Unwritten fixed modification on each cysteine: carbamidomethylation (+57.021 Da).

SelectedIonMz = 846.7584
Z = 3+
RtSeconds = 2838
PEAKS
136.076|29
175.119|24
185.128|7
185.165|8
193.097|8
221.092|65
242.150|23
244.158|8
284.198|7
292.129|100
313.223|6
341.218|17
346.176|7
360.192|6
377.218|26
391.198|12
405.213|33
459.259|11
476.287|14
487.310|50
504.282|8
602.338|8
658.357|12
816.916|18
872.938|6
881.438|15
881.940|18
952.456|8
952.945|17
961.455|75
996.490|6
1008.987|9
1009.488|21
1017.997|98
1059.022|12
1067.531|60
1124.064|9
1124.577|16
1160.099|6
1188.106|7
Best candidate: YGALVICETSEQKTNLEDVGRR
Chance of being right: 0.99
Other possibilities: none close
Modified residues: only the fixed ones; Elemental formula: C106H176N32O38S; Calculated mass: 2537.2544 Da; Backbone bonds with an ion: 12 of 21; Protein: Elongation factor Ts, mitochondrial (TSFM, P43897); Residues: 234-255; Measured neutral mass: 2537.253 Da
Peak labels: 136.08 imm(Y) | 175.12 y1 | 185.13 internal AL | 193.10 a2 | 221.09 b2 | 242.15 internal GAL | 244.16 y4++ | 284.20 internal ALV | 292.13 b3 | 341.22 internal GALV | 377.22 a4 | 405.21 b4 | 476.29 a5 | 487.31 y4 | 504.28 b5 | 602.34 y5 | 658.36 y11++ | 816.92 y14++ | 881.44 y15++ | 881.94 y15++ M+1 | 952.46 y16-H2O++ | 952.95 y16-NH3++ | 961.46 y16++ | 1008.99 y17-H2O++ | 1009.49 y17-NH3++ | 1018.00 y17++ | 1059.02 y18-NH3++ | 1067.53 y18++ | 1124.06 y19++ | 1188.11 y21++

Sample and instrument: Species sampled: Homo sapiens. Sample conditions: clinical group: histologically normal; time: fetal; material: ovary; extract: basic reversed-phase peptide fractionation; method: basic reversed-phase fractionation, LTQ Orbitrap Elite; fraction: 08. enzyme=trypsin. Note that fragmentation was by HCD.